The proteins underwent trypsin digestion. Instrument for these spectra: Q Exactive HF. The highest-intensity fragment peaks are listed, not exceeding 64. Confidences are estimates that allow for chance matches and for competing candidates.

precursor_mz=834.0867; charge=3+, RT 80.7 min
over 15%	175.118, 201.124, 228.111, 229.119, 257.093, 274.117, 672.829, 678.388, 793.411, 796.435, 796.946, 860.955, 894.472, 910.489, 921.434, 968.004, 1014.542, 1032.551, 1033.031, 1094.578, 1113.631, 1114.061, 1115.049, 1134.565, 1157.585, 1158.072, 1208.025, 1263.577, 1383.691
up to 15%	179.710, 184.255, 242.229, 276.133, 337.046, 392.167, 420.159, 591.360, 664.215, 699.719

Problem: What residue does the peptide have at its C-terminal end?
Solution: Arginine [R].

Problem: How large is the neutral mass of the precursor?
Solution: First m/z − 1.00728, then × 3: 2499.238 Da.

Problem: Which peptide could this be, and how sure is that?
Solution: WSYEDVEIRDISLTDYVQIR
Confidence: 99%

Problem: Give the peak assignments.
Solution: {"y19++": 1157.59, "y18++": 1114.06, "y17++": 1032.55, "y15++": 910.49, "y16++": 968.00, "y5": 678.39, "y1": 175.12, "y14++": 860.96, "int(IS)": 201.12, "y13++": 796.44, "y7": 894.47, "y6": 793.41, "y9": 1094.58, "b2": 274.12, "int(VE)": 229.12}